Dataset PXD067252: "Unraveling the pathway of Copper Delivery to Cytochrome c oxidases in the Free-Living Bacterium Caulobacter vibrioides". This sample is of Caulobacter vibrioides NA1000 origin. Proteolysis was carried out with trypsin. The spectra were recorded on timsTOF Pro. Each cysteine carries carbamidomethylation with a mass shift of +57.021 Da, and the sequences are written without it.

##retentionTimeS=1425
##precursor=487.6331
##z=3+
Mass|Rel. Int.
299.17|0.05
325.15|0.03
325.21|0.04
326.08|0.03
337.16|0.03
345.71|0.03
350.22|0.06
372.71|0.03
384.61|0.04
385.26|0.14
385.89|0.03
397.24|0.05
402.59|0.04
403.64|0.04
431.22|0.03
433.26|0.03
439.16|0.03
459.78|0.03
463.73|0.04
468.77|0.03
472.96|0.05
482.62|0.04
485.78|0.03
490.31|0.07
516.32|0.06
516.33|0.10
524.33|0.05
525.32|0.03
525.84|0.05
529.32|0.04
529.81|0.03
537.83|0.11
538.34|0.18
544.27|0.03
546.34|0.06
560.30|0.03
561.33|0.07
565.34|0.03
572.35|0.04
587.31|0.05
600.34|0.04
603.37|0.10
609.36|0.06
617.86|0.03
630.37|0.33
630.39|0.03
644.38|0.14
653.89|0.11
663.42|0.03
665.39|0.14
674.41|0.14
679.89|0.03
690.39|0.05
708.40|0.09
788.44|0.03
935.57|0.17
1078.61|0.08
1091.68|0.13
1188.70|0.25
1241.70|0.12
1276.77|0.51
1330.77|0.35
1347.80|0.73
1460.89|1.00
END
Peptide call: LAANPLRPSRPLR
Chance of being right: 0.90
Precursor mass error: +2.7 ppm
Share of listed intensity explained: 61%
Cleavages seen: 5 of 12
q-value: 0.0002
Precursor neutral mass: 1459.877 Da
Order not shown by the fragments: P5-R10, P11-R13
Assignments:
- 385.26: y3
- 524.33: y4-NH3
- 529.81: b10-H2O++
- 537.83: y9-NH3++
- 546.34: y9++
- 603.37: y10++
- 630.37: y11-NH3++
- 665.39: y12-H2O++
- 674.41: y12++
- 1091.68: y9
- 1188.70: y10-NH3
- 1276.77: y11
- 1330.77: y12-NH3
- 1347.80: y12
- 1460.89: parent